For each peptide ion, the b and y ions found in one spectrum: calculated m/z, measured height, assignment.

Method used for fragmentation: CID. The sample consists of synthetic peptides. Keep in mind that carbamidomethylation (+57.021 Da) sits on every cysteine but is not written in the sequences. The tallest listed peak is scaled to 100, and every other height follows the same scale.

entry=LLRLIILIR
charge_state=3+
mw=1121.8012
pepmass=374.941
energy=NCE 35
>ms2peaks
    [401.287, 100] y3
    [361.768, 70] b6^2+
    [514.371, 66] y4
    [305.226, 59] b5^2+
    [609.445, 49] b5
    [288.203, 42] y2
    [257.689, 41] y4^2+
    [448.824, 30] y7^2+
    [505.366, 22] y8^2+
    [418.310, 20] b7^2+
    [175.119, 17] y1
    [201.147, 16] y3^2+
    [722.529, 14] b6
    [227.175, 13] b2
    [496.361, 11] b4
    [474.852, 4] b8^2+
    [248.684, 3] b4^2+
    [314.231, 3] y5^2+
    [383.277, 3] b3
//

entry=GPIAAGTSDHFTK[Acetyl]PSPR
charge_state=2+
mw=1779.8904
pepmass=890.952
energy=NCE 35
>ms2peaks
    [874.478, 100] y7
    [757.373, 96] y14^2+
    [456.257, 91] y4
    [1325.648, 73] b13
    [1011.537, 63] y8
    [1371.665, 51] y12
    [727.410, 48] y6
    [1213.596, 43] y10
    [626.362, 38] y5
    [711.854, 38] b14^2+
    [770.368, 35] b9
    [862.442, 31] y16^2+
    [1054.495, 30] b11
    [686.336, 27] y12^2+
    [721.855, 27] y13^2+
    [1442.702, 24] y13
    [1314.644, 23] y11
    [1126.564, 20] y9
    [1155.543, 20] b12
    [655.341, 18] b8
    [813.915, 17] y15^2+
    [907.427, 15] b10
    [410.240, 12] b5
    [467.261, 9] b6
    [803.897, 9] b16^2+
    [339.203, 8] b4
    [359.204, 7] y3
    [1513.739, 7] y14
    [454.217, 6] b10^2+
    [506.272, 6] y8^2+
    [272.172, 5] y2
    [607.302, 5] y10^2+
    [663.328, 5] b13^2+
    [1509.733, 5] b15
    [568.309, 4] b7
    [578.275, 4] b12^2+
    [755.370, 4] b15^2+
    [1422.701, 4] b14
    [268.166, 3] b3
    [527.751, 3] b11^2+
    [1606.786, 3] b16
    [1626.823, 2] y15
//

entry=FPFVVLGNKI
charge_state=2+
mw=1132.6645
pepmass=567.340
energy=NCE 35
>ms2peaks
    [544.345, 100] y5
    [590.334, 72] b5
    [493.805, 70] y9^2+
    [501.792, 64] b9^2+
    [703.418, 62] b6
    [643.414, 59] y6
    [889.551, 53] y8
    [431.261, 42] y4
    [491.265, 42] b4
    [1002.577, 30] b9
    [742.482, 29] y7
    [392.197, 17] b3
    [245.128, 14] b2
    [874.482, 12] b8
    [445.279, 8] y8^2+
    [374.240, 5] y3
    [986.603, 5] y9
//

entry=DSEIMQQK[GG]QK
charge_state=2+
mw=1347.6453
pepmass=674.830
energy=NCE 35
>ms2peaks
    [904.467, 100] y6
    [601.777, 84] b9^2+
    [773.426, 82] y5
    [617.316, 67] y9^2+
    [645.368, 61] y4
    [445.193, 50] b4
    [332.109, 44] b3
    [517.309, 43] y3
    [509.279, 37] y7^2+
    [576.233, 33] b5
    [1017.551, 25] y7
    [573.800, 18] y8^2+
    [1202.547, 16] b9
    [832.351, 14] b7
    [704.292, 11] b6
    [1074.488, 11] b8
    [275.171, 10] y2
    [452.737, 10] y6^2+
    [203.066, 3] b2
    [387.217, 2] y5^2+
    [537.748, 2] b8^2+
//

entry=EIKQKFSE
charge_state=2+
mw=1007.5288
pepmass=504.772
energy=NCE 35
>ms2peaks
    [440.250, 100] y7^2+
    [383.708, 29] y6^2+
    [235.092, 14] y2
    [638.314, 14] y5
//

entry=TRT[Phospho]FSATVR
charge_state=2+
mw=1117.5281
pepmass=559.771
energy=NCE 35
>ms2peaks
    [680.373, 100] y6
    [533.304, 64] y5
    [439.170, 26] b3
    [446.272, 24] y4
    [258.156, 22] b2
    [175.119, 19] y1
    [375.235, 18] y3
    [372.657, 15] b6^2+
    [509.247, 11] y8^2+
    [861.387, 11] y7
    [274.187, 10] y2
    [744.308, 9] b6
    [673.271, 7] b5
    [472.716, 6] b8^2+
    [944.424, 6] b8
    [423.181, 3] b7^2+
    [431.197, 3] y7^2+
    [845.355, 3] b7
    [337.139, 2] b5^2+
    [586.238, 2] b4
    [223.640, 1] y4^2+
    [267.156, 1] y5^2+
//

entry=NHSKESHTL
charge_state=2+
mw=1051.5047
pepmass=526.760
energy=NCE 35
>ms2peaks
    [461.212, 100] b8^2+
    [469.738, 47] y8^2+
    [801.410, 47] y7
    [252.109, 40] b2
    [410.688, 27] b7^2+
    [357.693, 13] y6^2+
    [714.378, 13] y6
    [233.150, 7] y2
    [457.241, 7] y4
    [586.283, 7] y5
    [820.370, 7] b7
//